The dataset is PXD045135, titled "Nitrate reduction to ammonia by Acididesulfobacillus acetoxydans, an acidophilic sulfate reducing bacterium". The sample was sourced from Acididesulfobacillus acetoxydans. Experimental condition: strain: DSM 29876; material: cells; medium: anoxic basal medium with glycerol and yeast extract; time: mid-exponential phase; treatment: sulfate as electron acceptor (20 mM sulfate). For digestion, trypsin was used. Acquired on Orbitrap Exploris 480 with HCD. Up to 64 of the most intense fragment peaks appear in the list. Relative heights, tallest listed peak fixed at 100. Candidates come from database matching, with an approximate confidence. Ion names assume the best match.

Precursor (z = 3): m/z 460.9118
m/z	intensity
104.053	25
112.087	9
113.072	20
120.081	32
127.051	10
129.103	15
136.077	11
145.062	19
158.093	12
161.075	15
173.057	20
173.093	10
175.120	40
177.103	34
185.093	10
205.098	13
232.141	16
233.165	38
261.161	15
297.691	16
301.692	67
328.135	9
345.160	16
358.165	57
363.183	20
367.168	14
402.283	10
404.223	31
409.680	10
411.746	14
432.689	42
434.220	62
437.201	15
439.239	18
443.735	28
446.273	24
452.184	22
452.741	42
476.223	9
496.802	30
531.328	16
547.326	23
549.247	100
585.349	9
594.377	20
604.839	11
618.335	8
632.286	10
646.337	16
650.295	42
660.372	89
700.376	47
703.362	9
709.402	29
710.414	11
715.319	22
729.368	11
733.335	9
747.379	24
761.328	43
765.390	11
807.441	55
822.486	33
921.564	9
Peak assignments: y4 at 594.377 | y4^2+ at 297.691 | y5 at 709.402 | y6 at 822.486 | y6^2+ at 411.746 | y7 at 921.564 | y8^2+ at 496.802 | y9^2+ at 547.326 | y10^2+ at 604.839 | b2 at 173.057 | y1-H2O at 129.103 | a2 at 145.062 | Imm-R-NH3 at 112.087 | Imm-Y at 136.077
Candidate peptides:
  DGDTAVIDYRKK: 90%
Mods: none; Chemical formula: C59H97N17O21; Error: +6.6 ppm; Intensity explained: 16%; Cleavages seen: 7 of 11; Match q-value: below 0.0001; Protein match: Glutamate--tRNA ligase (gltX, A0A8S0W6P9); Position in protein: 255-266; Neutral mass: 1379.714 Da